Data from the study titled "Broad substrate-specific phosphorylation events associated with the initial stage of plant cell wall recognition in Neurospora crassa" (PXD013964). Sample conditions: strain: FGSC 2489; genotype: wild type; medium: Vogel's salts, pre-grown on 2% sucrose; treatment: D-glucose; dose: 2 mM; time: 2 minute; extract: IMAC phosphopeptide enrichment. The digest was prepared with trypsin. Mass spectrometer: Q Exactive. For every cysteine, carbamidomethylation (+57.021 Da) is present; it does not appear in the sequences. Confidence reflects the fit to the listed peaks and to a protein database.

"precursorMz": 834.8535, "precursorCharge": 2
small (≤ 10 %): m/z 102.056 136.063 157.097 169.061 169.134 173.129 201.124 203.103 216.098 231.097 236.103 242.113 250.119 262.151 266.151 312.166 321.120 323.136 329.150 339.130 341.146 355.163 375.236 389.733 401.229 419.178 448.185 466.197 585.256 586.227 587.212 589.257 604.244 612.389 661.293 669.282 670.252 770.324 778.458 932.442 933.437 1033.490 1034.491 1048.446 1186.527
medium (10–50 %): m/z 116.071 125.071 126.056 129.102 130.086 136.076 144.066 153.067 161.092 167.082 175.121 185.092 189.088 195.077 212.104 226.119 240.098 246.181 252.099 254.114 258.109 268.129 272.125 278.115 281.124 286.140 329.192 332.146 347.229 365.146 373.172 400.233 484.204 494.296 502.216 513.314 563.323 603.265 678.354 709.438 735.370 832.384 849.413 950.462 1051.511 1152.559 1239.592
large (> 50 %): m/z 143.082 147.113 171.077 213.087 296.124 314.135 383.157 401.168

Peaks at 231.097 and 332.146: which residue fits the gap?
A residue mass of 101.048, that of threonine (T), matches the observed gap of 101.049.

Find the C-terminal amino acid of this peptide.
Residue: lysine (K).

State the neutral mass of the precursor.
The m/z less the proton mass (1.00728), all multiplied by 2, is 1667.692 Da.

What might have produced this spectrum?
(ac)-TSTSTTTNGDS(ph)FTVK (confidence 0.99)

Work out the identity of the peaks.
116.071 -> a1; 129.102 -> y1-H2O; 130.086 -> y1-NH3; 144.066 -> b1; 147.113 -> y1; 161.092 -> internal ST-CO; 171.077 -> internal ST-H2O; 173.129 -> internal TV-CO; 189.088 -> internal ST; 201.124 -> internal TV; 203.103 -> a2; 213.087 -> b2-H2O; 216.098 -> internal TN; 231.097 -> b2; 246.181 -> y2; 314.135 -> b3-H2O; 332.146 -> b3; 347.229 -> y3; 401.168 -> b4-H2O; 419.178 -> b4; 494.296 -> y4; 502.216 -> b5-H2O; 563.323 -> y5-H3PO4; 603.265 -> b6-H2O; 661.293 -> y5; 669.282 -> y12^2+; 678.354 -> y6-H3PO4; 735.370 -> y7-H3PO4; 849.413 -> y8-H3PO4; 950.462 -> y9-H3PO4; 1048.446 -> y9; 1051.511 -> y10-H3PO4; 1152.559 -> y11-H3PO4; 1239.592 -> y12-H3PO4

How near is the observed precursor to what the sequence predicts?
A theoretical m/z of 834.8536 puts the error at -0.2 ppm.

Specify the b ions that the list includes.
b1, b2, b3 and b4.